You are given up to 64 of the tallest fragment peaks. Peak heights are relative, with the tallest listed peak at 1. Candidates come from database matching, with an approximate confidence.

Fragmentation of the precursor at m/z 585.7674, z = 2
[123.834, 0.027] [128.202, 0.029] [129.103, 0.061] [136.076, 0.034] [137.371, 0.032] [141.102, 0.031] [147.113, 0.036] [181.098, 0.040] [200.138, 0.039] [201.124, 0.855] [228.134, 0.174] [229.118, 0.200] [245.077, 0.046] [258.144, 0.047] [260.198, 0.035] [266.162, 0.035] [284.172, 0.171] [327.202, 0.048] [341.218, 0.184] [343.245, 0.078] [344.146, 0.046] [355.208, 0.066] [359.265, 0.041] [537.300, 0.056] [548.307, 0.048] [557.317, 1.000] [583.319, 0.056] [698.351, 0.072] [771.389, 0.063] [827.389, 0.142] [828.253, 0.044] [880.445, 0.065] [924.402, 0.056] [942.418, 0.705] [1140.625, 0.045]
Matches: {"DLDEDDLAHK": "99%"}
Mods: none
Chemical formula: C48H75N13O21
Mass error: +0.2 ppm
Matched intensity: 54%
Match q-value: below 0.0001
Observed mass: 1169.520 Da
Order not shown by the fragments: D1-L2, D6-L7
Peak identities: 129.103 y1-H2O | 147.113 y1 | 201.124 a2 | 229.118 b2 | 245.077 int DE | 266.162 y2-H2O | 284.172 y2 | 344.146 b3 | 355.208 y3 | 583.319 y5 | 698.351 y6 | 827.389 y7 | 924.402 y8-H2O | 942.418 y8

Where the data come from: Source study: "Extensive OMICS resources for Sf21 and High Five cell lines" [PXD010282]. Species listed for the study: Spodoptera frugiperda and Trichoplusia ni. The proteins underwent trypsin digestion. Charge deconvolution was applied to those fragments whose charge was readable.